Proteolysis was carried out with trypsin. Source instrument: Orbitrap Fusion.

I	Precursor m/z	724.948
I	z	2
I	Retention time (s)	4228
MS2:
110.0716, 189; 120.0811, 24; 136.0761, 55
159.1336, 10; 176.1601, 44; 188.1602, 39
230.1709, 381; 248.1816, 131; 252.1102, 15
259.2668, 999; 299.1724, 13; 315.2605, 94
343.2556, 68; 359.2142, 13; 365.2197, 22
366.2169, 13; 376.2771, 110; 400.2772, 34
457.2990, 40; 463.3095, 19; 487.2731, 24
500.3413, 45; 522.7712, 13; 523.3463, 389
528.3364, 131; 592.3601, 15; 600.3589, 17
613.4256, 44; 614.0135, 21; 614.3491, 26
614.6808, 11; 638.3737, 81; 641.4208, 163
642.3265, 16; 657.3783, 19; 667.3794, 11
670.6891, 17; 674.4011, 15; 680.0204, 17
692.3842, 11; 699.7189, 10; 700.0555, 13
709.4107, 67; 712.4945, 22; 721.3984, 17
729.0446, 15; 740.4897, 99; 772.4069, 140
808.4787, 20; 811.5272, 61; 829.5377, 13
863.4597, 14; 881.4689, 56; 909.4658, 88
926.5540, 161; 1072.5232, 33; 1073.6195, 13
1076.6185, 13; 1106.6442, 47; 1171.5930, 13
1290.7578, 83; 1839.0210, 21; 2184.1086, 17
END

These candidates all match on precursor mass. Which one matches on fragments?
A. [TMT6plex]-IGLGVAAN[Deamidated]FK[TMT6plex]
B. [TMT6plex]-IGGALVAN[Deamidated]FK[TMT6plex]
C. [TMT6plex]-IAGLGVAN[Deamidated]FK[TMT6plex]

B, which is [TMT6plex]-IGGALVAN[Deamidated]FK[TMT6plex].

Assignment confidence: firm
Identified fragments: {"y1": 376.2771, "y2": 523.3463, "y3": 638.3737, "y4": 709.4107, "y5": 808.4787, "y9": 1106.6442, "b1": 343.2556, "b2": 400.2772, "b3": 457.2990, "b4": 528.3364, "b5": 641.4208, "b6": 740.4897, "b7": 811.5272, "b8": 926.5540, "b9": 1073.6195, "y4-NH3": 692.3842, "a1": 315.2605, "a4": 500.3413, "a5": 613.4256, "a6": 712.4945, "int(GGAL)": 299.1724, "imm F": 120.0811, "whole tag": 230.1709}